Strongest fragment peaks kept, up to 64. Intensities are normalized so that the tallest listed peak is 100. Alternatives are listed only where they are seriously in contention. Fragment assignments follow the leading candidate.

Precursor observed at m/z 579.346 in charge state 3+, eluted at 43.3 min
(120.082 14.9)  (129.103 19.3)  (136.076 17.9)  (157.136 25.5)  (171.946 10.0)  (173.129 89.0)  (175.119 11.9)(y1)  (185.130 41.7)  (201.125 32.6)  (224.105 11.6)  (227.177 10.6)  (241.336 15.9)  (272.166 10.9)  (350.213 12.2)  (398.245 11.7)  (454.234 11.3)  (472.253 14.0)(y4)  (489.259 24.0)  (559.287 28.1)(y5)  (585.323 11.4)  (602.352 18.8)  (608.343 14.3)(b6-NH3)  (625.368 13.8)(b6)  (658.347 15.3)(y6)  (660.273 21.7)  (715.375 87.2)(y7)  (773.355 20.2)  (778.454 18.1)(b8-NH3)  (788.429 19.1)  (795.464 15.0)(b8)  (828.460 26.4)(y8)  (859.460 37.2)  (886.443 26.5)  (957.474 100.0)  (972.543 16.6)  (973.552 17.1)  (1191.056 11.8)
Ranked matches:
1. QVIANVLGILGVSAPER: 0.99
Mods: none | Calculated mass: 1734.9992 Da | Explained intensity: 27% | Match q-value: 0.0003 | Protein: Arginine--tRNA ligase (argS, A0A8S0W6D8) | Order taken from the database: Q1-V6, L7-G8, A14-E16

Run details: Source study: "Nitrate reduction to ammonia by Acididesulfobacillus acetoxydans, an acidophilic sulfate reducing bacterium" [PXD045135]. The specimen is from Acididesulfobacillus acetoxydans. Sample details: strain: DSM 29876; material: cells; medium: anoxic basal medium with glycerol and yeast extract; time: mid-exponential phase; treatment: nitrate as electron acceptor (20 mM nitrate). Peptides were generated by digestion with trypsin. Instrument = Orbitrap Exploris 480; fragmentation = HCD.